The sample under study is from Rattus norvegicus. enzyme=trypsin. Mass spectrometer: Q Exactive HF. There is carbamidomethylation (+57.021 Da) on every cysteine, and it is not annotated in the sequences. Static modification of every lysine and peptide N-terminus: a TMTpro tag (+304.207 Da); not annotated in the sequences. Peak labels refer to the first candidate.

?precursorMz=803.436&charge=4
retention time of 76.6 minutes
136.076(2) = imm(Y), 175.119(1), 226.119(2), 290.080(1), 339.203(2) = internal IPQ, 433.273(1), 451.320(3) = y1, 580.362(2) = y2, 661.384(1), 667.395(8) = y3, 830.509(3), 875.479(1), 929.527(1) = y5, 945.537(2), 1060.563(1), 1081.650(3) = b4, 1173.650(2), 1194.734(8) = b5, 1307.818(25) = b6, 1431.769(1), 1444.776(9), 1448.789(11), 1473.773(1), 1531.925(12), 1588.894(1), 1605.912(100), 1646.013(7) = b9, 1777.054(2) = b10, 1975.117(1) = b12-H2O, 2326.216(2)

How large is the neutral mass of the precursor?
3209.715 Da, i.e. (m/z − 1.00728) × 4.

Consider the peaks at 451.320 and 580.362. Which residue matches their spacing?
Here the gap is 129.042, a match for glutamate (E) with its residue mass of 129.043.

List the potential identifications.
KQSEIIPQLMSECEYVSEK
Confidence: 0.99